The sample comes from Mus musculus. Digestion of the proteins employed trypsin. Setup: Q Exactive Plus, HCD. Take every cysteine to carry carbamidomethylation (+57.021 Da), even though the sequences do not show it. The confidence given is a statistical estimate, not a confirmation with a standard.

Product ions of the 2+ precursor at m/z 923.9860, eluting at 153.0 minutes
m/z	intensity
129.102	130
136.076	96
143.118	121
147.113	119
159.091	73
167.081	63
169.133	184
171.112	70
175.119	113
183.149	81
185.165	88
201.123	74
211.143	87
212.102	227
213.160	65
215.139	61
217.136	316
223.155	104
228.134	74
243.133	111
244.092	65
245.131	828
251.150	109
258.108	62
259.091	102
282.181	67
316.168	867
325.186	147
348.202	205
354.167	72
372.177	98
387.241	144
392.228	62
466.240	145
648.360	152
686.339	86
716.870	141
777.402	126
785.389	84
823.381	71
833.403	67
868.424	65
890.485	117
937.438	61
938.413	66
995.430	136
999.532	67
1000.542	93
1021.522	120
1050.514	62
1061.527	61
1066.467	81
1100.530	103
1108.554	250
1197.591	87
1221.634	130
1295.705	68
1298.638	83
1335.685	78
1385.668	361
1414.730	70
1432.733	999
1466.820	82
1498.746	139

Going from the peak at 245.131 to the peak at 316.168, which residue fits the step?
Taking the difference yields 71.037, in agreement with alanine (A), residue mass 71.037.

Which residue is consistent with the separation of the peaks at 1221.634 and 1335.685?
A difference of 114.051 is observed; it matches asparagine (N), residue mass 114.043.

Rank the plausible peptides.
#1 LMAVPNLSMLETVDSVK (99%)

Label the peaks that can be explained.
147.113 y(1)
648.360 y(6)
777.402 y(7)
890.485 y(8)
1021.522 y(9)
1108.554 y(10)
1221.634 y(11)
1335.685 y(12)
1432.733 y(13)
716.870 y(13)++
245.131 b(2)
316.168 b(3)
129.102 y(1)-H2O
1414.730 y(13)-H2O
217.136 a(2)
143.118 int. AV-CO
171.112 int. AV
201.123 int. LS
212.102 int. PN
215.139 int. LE-CO
228.134 int. NL
243.133 int. LE
325.186 int. PNL

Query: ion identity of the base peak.
The peak at m/z 1432.733 belongs to y(13), i.e. the last 13 residues (PNLSMLETVDSVK), charge 1+.

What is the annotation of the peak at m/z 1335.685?
Peak m/z 1335.685 -> y(12): the last 12 residues (NLSMLETVDSVK), charge 1+.

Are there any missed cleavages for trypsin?
The peptide contains none.

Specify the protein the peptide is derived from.
Pyridoxal phosphate homeostasis protein (Plpbp, Q9Z2Y8), residues 105 to 121.